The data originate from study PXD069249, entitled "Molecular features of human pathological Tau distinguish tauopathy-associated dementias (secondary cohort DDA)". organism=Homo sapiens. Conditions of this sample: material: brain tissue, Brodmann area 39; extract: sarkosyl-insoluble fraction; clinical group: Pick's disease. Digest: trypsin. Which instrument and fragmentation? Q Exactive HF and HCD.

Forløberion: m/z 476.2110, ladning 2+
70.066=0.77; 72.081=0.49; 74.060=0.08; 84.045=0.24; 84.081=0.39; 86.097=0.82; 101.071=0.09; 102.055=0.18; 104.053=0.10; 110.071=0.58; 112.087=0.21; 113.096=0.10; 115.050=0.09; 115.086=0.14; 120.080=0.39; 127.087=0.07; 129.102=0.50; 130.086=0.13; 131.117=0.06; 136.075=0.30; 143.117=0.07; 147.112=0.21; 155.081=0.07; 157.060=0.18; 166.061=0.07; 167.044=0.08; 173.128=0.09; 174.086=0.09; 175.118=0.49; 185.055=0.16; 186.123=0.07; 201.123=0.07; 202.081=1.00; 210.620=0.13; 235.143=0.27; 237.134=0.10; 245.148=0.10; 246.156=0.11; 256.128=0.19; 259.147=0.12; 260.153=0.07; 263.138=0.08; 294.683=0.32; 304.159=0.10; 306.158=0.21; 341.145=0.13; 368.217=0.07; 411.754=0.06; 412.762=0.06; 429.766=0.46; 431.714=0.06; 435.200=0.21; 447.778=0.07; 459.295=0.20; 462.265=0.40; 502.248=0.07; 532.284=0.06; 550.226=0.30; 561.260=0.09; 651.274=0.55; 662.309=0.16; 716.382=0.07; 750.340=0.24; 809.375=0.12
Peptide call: SNVTDEMR
Confidence: fairly confident
Theoretical neutral mass: 950.4127 Da; Bonds covered: 6 of 7; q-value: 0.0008; Protein: Aldehyde dehydrogenase 1A1 (ALDH1A1, P00352); Taxon: Homo sapiens; Precursor neutral mass: 950.407 Da; Peptide ends: one end was not made by the enzyme; Residues the ladder does not order: S1-N2
Fragment annotation:
70.066=0.77 ?; 72.081=0.49 imm. V; 74.060=0.08 imm. T; 84.045=0.24 imm. E-H2O; 84.081=0.39 ?; 86.097=0.82 ?; 101.071=0.09 ?; 102.055=0.18 imm. E; 104.053=0.10 imm. M; 110.071=0.58 ?; 112.087=0.21 imm. R-NH3; 113.096=0.10 ?; 115.050=0.09 ?; 115.086=0.14 ?; 120.080=0.39 ?; 127.087=0.07 ?; 129.102=0.50 ?; 130.086=0.13 ?; 131.117=0.06 ?; 136.075=0.30 ?; 143.117=0.07 ?; 147.112=0.21 ?; 155.081=0.07 ?; 157.060=0.18 ?; 166.061=0.07 ?; 167.044=0.08 ?; 173.128=0.09 ?; 174.086=0.09 a2; 175.118=0.49 y1; 185.055=0.16 b2-NH3; 186.123=0.07 ?; 201.123=0.07 ?; 202.081=1.00 b2; 210.620=0.13 ?; 235.143=0.27 ?; 237.134=0.10 ?; 245.148=0.10 ?; 246.156=0.11 ?; 256.128=0.19 ?; 259.147=0.12 ?; 260.153=0.07 ?; 263.138=0.08 ?; 294.683=0.32 ?; 304.159=0.10 ?; 306.158=0.21 y2; 341.145=0.13 ?; 368.217=0.07 ?; 411.754=0.06 ?; 412.762=0.06 ?; 429.766=0.46 ?; 431.714=0.06 ?; 435.200=0.21 y3; 447.778=0.07 ?; 459.295=0.20 ?; 462.265=0.40 ?; 502.248=0.07 ?; 532.284=0.06 ?; 550.226=0.30 y4; 561.260=0.09 ?; 651.274=0.55 y5; 662.309=0.16 ?; 716.382=0.07 ?; 750.340=0.24 y6; 809.375=0.12 ?